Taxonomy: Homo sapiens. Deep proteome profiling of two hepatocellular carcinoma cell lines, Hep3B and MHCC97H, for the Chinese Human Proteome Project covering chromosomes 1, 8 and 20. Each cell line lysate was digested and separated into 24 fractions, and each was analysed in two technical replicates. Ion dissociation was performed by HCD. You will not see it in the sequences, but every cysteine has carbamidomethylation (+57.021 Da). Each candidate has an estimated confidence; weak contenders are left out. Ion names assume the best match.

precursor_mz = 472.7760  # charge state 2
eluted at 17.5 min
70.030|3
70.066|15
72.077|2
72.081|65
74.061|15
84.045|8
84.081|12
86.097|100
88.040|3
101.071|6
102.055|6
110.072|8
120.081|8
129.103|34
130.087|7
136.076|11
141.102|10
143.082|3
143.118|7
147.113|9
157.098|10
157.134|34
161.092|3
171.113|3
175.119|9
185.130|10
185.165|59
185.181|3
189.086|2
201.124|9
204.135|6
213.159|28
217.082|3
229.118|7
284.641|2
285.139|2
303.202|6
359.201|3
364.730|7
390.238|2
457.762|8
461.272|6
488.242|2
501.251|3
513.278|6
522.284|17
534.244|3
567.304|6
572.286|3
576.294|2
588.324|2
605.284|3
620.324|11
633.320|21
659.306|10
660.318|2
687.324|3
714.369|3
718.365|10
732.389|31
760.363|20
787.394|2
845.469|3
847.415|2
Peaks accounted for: immonium V = 72.081, immonium K-NH3 = 84.081, immonium L/I = 86.097, immonium D = 88.040, y1-H2O+ = 129.103, y1-NH3+ = 130.087, y1+ = 147.113, int VG = 157.098, a2+ = 185.165, y2+ = 204.135, b2+ = 213.159, y3+ = 303.202, y4+ = 390.238, y5+ = 461.272, y6+ = 576.294, y7+ = 633.320, y8+ = 732.389, y9+ = 845.469
Shortlist:
* VLVGDASVGK - very high, 99%
Modified residues: none
Explained intensity: 56%
Cleavages seen: 9 of 9
Species: Homo sapiens
Measured neutral mass: 943.537 Da
Order not fixed by the main ion series: none